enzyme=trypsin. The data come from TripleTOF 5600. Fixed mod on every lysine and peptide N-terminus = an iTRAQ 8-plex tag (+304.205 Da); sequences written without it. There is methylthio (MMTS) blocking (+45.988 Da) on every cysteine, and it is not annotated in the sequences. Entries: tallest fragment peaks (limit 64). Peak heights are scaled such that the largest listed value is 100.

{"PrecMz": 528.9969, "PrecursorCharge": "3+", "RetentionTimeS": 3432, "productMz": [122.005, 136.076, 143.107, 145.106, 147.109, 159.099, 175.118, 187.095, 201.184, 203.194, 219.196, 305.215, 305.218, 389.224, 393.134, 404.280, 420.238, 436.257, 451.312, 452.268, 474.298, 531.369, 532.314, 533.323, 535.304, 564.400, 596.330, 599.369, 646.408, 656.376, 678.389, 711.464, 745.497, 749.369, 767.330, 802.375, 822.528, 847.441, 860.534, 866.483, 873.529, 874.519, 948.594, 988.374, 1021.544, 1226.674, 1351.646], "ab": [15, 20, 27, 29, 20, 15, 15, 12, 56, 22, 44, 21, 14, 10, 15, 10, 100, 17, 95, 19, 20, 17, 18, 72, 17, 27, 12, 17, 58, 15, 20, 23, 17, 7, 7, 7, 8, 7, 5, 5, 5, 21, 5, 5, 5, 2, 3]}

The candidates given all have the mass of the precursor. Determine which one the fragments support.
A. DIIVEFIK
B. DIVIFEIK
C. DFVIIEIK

Answer: A
The b and y ion matches total 7 for A, 4 for B and 3 for C.

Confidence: 0.99
Annotation:
451.312 → y1
564.400 → y2
711.464 → y3
420.238 → b1
533.323 → b2
646.408 → b3
874.519 → b5